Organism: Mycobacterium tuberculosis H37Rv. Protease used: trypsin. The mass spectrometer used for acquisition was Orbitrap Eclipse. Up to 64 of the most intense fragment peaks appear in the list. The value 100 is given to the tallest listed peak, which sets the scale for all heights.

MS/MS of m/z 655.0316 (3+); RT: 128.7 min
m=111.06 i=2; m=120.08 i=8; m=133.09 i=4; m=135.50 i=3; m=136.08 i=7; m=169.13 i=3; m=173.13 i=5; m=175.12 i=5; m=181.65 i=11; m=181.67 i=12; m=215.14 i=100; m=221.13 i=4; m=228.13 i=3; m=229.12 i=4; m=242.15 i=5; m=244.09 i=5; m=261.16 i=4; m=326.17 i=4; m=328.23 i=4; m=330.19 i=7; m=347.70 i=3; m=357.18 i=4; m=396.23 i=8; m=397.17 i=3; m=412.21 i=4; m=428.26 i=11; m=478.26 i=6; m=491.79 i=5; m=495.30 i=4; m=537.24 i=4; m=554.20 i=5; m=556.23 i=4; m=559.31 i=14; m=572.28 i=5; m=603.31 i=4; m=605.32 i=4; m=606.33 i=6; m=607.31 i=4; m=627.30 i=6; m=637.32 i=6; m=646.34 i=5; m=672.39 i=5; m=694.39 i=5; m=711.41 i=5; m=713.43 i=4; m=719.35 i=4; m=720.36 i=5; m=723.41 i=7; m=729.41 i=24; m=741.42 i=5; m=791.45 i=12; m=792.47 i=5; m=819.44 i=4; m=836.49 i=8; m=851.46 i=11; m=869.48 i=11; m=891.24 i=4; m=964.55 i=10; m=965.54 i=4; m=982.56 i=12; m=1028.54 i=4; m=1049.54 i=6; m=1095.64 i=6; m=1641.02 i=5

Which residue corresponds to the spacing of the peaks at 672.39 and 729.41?
Subtraction gives 57.02, which matches the residue mass of glycine (G) (57.02).

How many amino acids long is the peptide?
Number of residues: 19.

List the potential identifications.
QLGPIDVLVNNAGIMPVGR
Certainty: very high

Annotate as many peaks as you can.
175.12 [y_1], 428.26 [y_4], 559.31 [y_5], 672.39 [y_6], 729.41 [y_7], 1028.54 [y_10], 242.15 [b_2], 396.23 [b_4], 723.41 [b_7], 836.49 [b_8], 606.33 [b_6-H2O], 607.31 [b_6-NH3], 326.17 [int(PID)]
Probable second peptide in the scan: QLATVIDQLLPV/2 at m/z 655.39, with 215.14 [y_2], 328.23 [y_3], 741.42 [b_7], 869.48 [b_8], 982.56 [b_9], 1095.64 [b_10]